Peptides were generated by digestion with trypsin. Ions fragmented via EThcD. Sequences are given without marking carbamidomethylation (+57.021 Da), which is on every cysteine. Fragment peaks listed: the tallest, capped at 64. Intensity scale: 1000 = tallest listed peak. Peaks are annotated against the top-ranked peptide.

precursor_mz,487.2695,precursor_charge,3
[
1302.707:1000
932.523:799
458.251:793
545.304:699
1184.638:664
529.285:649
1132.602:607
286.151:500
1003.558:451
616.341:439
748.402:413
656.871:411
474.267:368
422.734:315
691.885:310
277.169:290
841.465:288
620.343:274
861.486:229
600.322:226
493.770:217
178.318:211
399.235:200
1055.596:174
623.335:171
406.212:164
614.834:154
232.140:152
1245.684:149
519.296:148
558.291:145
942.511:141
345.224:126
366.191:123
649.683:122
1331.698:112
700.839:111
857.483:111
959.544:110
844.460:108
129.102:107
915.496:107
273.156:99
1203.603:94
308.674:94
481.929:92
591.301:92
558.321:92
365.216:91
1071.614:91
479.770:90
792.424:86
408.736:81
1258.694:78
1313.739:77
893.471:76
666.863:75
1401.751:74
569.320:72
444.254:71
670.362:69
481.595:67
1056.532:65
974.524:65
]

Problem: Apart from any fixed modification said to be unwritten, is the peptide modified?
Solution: No, none.

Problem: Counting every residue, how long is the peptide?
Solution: 13 residues in total.

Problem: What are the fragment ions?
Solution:
* 232.140 = y2
* 345.224 = y3
* 474.267 = y4
* 545.304 = y5
* 273.156 = y5 2+
* 616.341 = y6
* 308.674 = y6 2+
* 365.216 = y7 2+
* 857.483 = y8
* 479.770 = y9 2+
* 1071.614 = y10
* 458.251 = z4
* 529.285 = z5
* 600.322 = z6
* 841.465 = z8
* 942.511 = z9
* 1055.596 = z10
* 1184.638 = z11
* 656.871 = z12 2+
* 366.191 = b6 2+
* 844.460 = b7
* 422.734 = b7 2+
* 915.496 = b8
* 493.770 = b9 2+
* 558.291 = b10 2+
* 614.834 = b11 2+
* 277.169 = c2
* 406.212 = c3
* 519.296 = c4
* 620.343 = c5
* 748.402 = c6
* 861.486 = c7
* 932.523 = c8
* 1003.558 = c9
* 1132.602 = c10
* 1245.684 = c11
* 1302.707 = c12
* 1313.739 = z12+H
* 481.595 = precursor-NH3 3+
* 481.929 = precursor-NH3 3+ isotope

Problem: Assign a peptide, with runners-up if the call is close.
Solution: MKEITQLAAELGR
Reliability: 0.99

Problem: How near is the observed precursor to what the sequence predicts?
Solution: Error in ppm: +0.2 (calculated m/z 487.2694).

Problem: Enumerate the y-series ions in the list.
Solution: y2, y3, y4, y5, y6, y7, y8, y9 and y10.

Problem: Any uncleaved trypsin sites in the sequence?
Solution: No cut occurred after K2, so the count is 1.

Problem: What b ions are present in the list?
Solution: b6, b7, b8, b9, b10 and b11.